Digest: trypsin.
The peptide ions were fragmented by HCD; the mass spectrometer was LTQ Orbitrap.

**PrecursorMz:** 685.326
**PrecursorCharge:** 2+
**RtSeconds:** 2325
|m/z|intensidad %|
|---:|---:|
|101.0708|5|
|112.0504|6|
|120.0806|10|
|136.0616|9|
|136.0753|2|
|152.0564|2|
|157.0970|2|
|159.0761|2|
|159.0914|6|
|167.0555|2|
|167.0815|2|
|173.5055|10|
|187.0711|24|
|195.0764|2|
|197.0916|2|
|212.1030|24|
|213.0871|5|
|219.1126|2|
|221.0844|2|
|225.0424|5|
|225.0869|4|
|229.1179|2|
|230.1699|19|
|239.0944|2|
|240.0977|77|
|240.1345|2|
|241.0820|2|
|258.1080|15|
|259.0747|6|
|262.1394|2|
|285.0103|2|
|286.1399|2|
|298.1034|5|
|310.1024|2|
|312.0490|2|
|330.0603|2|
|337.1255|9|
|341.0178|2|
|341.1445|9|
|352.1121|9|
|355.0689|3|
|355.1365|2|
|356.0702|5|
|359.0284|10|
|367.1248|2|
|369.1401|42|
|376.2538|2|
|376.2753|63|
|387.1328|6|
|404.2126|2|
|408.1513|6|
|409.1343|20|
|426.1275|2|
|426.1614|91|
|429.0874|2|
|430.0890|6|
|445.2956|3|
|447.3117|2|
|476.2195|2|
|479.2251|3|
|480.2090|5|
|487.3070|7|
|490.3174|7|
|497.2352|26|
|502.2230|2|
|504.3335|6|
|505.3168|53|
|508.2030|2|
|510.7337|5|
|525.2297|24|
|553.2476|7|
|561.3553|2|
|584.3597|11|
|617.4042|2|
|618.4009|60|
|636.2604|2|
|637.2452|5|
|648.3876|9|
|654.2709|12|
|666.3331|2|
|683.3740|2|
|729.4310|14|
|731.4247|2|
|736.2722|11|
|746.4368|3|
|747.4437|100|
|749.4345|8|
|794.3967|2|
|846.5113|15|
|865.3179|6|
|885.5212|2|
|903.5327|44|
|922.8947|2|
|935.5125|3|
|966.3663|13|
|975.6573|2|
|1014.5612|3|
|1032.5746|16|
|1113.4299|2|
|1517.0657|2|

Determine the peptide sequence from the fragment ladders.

The 2+ precursor at m/z 685.326 corresponds to a neutral mass of 1368.637 Da.

y series from the C-terminal end, starting value H2O + H+ (19.018):
y1 376.2753: +357.2575 = K(+229.16)
y2 505.3168: +129.0415 = E
y3 618.4009: +113.0841 = L/I
y4 747.4437: +129.0428 = E
y5 846.5113: +99.0676 = V
y6 903.5327: +57.0214 = G
y7 1032.5746: +129.0419 = E
From the end of the y ladder to the whole peptide (MH+): 337.07 = an open gap

So far the sequence reads [337.07]EGVELEK(tmt), with masses in place of the unread parts. I and L are not distinguished.

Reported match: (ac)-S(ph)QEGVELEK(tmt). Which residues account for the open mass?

(ac)-S(ph)Q weighs 337.068, for the gap of 337.07.
The peptide's calculated mass is 1368.638 Da.

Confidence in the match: near certain, 99%
Ion assignments: y1 (376.2753), y2 (505.3168), y3 (618.4009), y4 (747.4437), y5 (846.5113), y6 (903.5327), y7 (1032.5746), y2-H2O (487.3070), y4-H2O (729.4310), y6-H2O (885.5212), y7-H2O (1014.5612), b2-H3PO4 (240.0977), b3-H3PO4 (369.1401), b4-H3PO4 (426.1614), b5-H3PO4 (525.2297), b6-H3PO4 (654.2709), int. GV (157.0970), int. EG-CO (159.0761), int. EG (187.0711), int. VE (229.1179), int. QE (258.1080), int. EGV (286.1399), Q immonium (101.0708), intact tag (230.1699)